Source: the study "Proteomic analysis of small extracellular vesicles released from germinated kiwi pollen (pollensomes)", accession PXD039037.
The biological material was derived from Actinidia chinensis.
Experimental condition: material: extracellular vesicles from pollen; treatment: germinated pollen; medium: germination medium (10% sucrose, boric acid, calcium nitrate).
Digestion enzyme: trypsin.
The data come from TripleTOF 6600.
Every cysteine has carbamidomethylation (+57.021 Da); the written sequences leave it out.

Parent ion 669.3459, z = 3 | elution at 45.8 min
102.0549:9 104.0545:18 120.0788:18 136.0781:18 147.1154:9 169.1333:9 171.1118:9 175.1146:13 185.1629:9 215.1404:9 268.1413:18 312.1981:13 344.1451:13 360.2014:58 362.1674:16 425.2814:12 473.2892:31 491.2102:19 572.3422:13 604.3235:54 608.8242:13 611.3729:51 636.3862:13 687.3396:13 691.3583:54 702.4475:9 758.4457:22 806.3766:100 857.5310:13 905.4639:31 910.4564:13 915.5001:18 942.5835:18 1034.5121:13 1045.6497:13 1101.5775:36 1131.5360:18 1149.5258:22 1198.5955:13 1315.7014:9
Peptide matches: {"VSPTIIFVDEVDSMLGQR": "99%"}
Modifications: none
Calculated monoisotopic mass: 2005.0190 Da
Precursor error: -1.6 ppm
Share of listed intensity explained: 68%
Cleavages seen: 11 of 17
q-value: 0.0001
Observed mass: 2005.016 Da
Explained peaks: 360.20 y3, 473.29 y4, 604.32 y5, 691.36 y6, 806.38 y7, 905.46 y8, 1034.51 y9, 1149.53 y10, 910.46 y16^2+, 611.37 b6, 758.45 b7, 1101.58 b10, 1315.70 b12, 171.11 int(LG), 215.14 int(TI), 344.15 int(VDE), 572.34 int(PTIIF), 102.05 imm(E), 104.05 imm(M), 120.08 imm(F)